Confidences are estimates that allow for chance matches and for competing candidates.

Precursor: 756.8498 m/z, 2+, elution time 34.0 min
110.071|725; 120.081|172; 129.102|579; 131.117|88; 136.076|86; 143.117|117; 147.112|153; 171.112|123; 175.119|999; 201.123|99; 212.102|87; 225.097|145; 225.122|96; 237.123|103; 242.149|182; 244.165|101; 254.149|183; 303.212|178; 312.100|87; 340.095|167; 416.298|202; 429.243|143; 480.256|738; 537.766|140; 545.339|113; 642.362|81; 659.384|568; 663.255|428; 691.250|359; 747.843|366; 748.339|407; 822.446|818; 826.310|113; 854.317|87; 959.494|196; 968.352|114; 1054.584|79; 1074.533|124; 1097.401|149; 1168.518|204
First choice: [-17.0265]-QC[+125.0477]VDHYNEIKR
Confidence: 99%
PTMs: cyclisation to pyroglutamate on the N-terminus and N-ethylmaleimide on C2
Formula: C65H97N19O21S
Matched intensity: 72%
Cleavages seen: 9 of 10
Order taken from the database: Q1-C2
Annotated peaks:
110.071|725 "imm(H)"; 120.081|172 "?"; 129.102|579 "?"; 131.117|88 "?"; 136.076|86 "imm(Y)"; 143.117|117 "?"; 147.112|153 "?"; 171.112|123 "?"; 175.119|999 "y(1)"; 201.123|99 "?"; 212.102|87 "?"; 225.097|145 "?"; 225.122|96 "?"; 237.123|103 "?"; 242.149|182 "?"; 244.165|101 "?"; 254.149|183 "?"; 303.212|178 "y(2)"; 312.100|87 "a(2)"; 340.095|167 "b(2)"; 416.298|202 "y(3)"; 429.243|143 "?"; 480.256|738 "y(7)++"; 537.766|140 "y(8)++"; 545.339|113 "y(4)"; 642.362|81 "y(5)-NH3"; 659.384|568 "y(5)"; 663.255|428 "a(5)"; 691.250|359 "b(5)"; 747.843|366 "precursor-H2O++"; 748.339|407 "precursor-NH3++"; 822.446|818 "y(6)"; 826.310|113 "?"; 854.317|87 "b(6)"; 959.494|196 "y(7)"; 968.352|114 "b(7)"; 1054.584|79 "?"; 1074.533|124 "y(8)"; 1097.401|149 "b(8)"; 1168.518|204 "?"

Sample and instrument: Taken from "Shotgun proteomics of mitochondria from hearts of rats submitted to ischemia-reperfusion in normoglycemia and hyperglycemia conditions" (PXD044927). Sampled organism(s): Rattus norvegicus. Recorded for this sample: material: cardiac mitochondria; treatment: ex vivo ischemia-reperfusion; medium: hyperglycemic Krebs-Henseleit buffer. Cleavage enzyme: trypsin. Source instrument: Q Exactive HF.